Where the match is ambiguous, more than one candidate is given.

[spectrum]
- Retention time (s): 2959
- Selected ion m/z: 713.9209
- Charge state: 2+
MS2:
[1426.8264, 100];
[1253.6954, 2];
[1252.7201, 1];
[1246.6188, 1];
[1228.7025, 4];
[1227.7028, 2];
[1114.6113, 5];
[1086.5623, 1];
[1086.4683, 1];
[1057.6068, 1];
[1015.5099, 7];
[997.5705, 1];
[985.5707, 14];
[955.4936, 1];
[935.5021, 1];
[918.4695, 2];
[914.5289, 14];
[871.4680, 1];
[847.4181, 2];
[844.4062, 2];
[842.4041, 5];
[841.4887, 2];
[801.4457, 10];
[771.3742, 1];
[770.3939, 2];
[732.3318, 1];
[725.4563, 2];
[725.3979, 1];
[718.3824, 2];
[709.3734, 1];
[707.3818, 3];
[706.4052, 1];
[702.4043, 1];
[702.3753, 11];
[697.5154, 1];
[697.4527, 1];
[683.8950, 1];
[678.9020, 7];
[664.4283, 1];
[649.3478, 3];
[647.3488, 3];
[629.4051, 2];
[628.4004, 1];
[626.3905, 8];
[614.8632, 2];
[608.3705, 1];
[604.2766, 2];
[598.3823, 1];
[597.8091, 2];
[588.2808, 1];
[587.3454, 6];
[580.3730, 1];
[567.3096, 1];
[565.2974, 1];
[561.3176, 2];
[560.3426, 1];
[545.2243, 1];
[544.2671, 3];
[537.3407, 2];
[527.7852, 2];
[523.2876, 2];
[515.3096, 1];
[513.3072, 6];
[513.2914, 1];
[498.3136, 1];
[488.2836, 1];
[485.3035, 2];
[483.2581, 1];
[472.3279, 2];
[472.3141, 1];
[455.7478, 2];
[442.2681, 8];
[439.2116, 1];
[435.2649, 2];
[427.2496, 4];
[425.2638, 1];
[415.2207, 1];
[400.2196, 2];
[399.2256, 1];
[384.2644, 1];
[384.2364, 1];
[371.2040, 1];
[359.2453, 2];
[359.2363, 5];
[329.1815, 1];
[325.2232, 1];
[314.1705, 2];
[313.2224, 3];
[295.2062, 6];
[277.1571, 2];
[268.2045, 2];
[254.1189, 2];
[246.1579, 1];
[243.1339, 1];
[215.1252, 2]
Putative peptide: AKLEALVDDLIAR
Match confidence: 99%
Mods: none; Formula: C63H111N17O20; Error: +5.7 ppm; From protein: Chaperone protein DnaK (dnaK, P20442); Residues: 298-310; Observed mass: 1425.827 Da
Annotation: 246.16 is y2, 359.24 is y3, 472.33 is y4, 587.35 is y5, 702.38 is y6, 801.45 is y7, 914.53 is y8, 985.57 is y9, 1114.61 is y10, 1227.70 is y11, 313.22 is b3, 442.27 is b4, 513.31 is b5, 626.39 is b6, 725.46 is b7, 955.49 is b9, 1252.72 is b12, 608.37 is b6-H2O, 1426.83 is p, 314.17 is int. LEA, 399.23 is int. ALVD
Apparently also in the isolation window: YALPAYYIVAPAEASSNLAR, 3+, precursor 714.04. Ions: 647.35 is y6, 718.38 is y7, 842.40 is b7, 918.47 is y9, 1086.56 is y11

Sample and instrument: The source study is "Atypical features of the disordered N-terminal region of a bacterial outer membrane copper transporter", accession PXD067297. organism=Caulobacter vibrioides NA1000. Sample details: strain: NA1000; medium: PYE. Proteins were subjected to digestion with trypsin. Instrument | timsTOF Pro.